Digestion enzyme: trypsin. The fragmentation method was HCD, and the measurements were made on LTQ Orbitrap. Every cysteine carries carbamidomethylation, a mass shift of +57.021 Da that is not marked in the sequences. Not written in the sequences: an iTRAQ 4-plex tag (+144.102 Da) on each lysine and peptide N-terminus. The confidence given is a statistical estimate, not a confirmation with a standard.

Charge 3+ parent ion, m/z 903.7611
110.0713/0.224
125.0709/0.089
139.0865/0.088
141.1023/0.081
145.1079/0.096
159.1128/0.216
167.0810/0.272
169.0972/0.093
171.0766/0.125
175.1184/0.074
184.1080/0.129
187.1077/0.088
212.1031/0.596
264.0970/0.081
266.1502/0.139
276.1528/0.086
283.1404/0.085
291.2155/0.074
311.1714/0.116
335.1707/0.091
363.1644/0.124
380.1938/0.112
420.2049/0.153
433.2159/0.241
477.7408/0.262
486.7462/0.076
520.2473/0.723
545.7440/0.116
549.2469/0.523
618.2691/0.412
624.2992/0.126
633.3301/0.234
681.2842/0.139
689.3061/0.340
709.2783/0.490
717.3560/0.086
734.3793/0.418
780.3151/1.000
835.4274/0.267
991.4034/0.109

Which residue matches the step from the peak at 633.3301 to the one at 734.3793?
Delta = 101.0492; match: threonine (T) (residue mass 101.0477).

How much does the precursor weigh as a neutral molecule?
Using (m/z − 1.00728) × 3, the mass is 2708.261 Da.

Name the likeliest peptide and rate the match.
MSGECAPNVSVSVSTSHTTISGGGSR, almost certain

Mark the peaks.
imm. H 110.0713 | int. AP-CO 141.1023 | intact tag 145.1079 | int. VS-CO 159.1128 | int. AP 169.0972 | y1 175.1184 | int. PN-CO 184.1080 | int. VS 187.1077 | int. PN 212.1031 | b1 276.1528 | int. APN 283.1404 | int. PNV 311.1714 | b3 420.2049 | y5 433.2159 | y10-H2O 2+ 477.7408 | y10 2+ 486.7462 | y6 520.2473 | b4 549.2469 | y13 2+ 624.2992 | y7 633.3301 | a5 681.2842 | b5 709.2783 | y15 2+ 717.3560 | y8 734.3793 | b6 780.3151 | y9 835.4274 | b8 991.4034

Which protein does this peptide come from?
Keratin, type II cytoskeletal 1 (KRT1, P04264), residues 493 to 518.